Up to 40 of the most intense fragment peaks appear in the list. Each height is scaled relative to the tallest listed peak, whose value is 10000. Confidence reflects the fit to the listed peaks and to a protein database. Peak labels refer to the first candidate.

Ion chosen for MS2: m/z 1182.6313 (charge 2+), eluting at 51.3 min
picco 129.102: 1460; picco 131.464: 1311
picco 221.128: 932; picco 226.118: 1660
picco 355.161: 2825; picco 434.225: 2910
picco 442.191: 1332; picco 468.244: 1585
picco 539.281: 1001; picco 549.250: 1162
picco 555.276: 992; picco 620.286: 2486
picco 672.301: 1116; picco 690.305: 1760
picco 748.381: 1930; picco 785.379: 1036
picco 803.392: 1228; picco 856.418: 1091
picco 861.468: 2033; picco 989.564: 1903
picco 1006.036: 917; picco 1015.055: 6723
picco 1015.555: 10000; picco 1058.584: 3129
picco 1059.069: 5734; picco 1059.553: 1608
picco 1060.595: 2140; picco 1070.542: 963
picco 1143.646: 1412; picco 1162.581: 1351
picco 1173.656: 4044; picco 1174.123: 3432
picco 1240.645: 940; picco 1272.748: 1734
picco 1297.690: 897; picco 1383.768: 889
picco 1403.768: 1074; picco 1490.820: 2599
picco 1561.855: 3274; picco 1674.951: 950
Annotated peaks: 434.225 y4 | 549.250 y5 | 620.286 y6 | 748.381 y7 | 861.468 y8 | 989.564 y9 | 1060.595 y10 | 1272.748 y12 | 1490.820 y14 | 1561.855 y15 | 1674.951 y16 | 1015.055 y19++ | 690.305 b6 | 803.392 b7 | 129.102 y1-H2O | 1006.036 y19-H2O++ | 672.301 b6-H2O | 785.379 b7-H2O | 856.418 b8-H2O | 221.128 a2 | 1174.123 precursor-NH3++ | 226.118 int(PQ) | 355.161 int(PQE) | 442.191 int(SPQE) | 468.244 int(PQEI) | 539.281 int(PQEIA) | 1015.555 y19++ isotope
Assignment: TFSPQEIASMVLAKLKADAESK (high)
Modified residues: none | Molecular formula: C104H174N26O34S | Calculated monoisotopic mass: 2363.2406 Da | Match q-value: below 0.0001 | Protein: Chaperone protein DnaK (dnaK, B2UKV6) | Species: Akkermansia muciniphila | Neutral mass: 2363.248 Da

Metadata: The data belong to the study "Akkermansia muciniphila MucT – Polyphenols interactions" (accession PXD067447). The material is from Akkermansia muciniphila ATCC BAA-835. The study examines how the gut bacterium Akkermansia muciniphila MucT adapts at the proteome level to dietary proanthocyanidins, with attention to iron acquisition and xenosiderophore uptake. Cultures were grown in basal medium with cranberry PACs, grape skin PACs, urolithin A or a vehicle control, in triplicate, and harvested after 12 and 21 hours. Conditions of this sample: strain: MucT (ATCC BAA-835); material: cells; medium: basal medium; treatment: vehicle control; time: 21 h. The protease used was trypsin. Instrument = Orbitrap Exploris 480; fragmentation = HCD.